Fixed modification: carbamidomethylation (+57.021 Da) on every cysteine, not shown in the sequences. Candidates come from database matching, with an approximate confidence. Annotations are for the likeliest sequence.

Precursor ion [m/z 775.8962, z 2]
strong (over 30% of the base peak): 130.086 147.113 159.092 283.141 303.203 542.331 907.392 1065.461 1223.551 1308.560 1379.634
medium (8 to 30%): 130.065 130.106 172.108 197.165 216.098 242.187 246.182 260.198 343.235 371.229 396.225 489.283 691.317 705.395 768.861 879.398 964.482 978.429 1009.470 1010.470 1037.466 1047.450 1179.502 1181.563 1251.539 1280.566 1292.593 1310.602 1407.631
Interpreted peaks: 147.113 y1 +K; 260.198 y2 +I; 542.331 y5 +PGQ; 705.395 y6 +Y; 242.187 b2 +KI; 371.229 b3 +E; 1009.470 b8; 130.086 y1-NH3; 1292.593 y11-NH3; 343.235 a3; 283.141 PGQ internal; 396.225 PGQI internal
Leading candidate: KIEDTMQYPGQIK
ID confidence: near certain
Not ruled out: nothing close
Calculated mass: 1549.7810 Da | Error: -2.1 ppm | Intensity explained: 38% | Cleavages seen: 6 of 12 | Source protein: Ribonuclease Y (rny, Q8RHT2) | Location: 482-494 | Protein's organism: Fusobacterium nucleatum | Precursor neutral mass: 1549.778 Da | Residues the ladder does not order: K1-I2, D4-Q7, P9-Q11

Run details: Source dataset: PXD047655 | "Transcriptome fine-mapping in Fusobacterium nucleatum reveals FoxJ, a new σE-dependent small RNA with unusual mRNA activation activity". Taxon: Fusobacterium nucleatum subsp. nucleatum ATCC 23726. Experimental condition: strain: ATCC 23726; material: cells; genome: NZ_CP028109.1. enzyme=trypsin. Instrument: Orbitrap Fusion; fragmentation: HCD.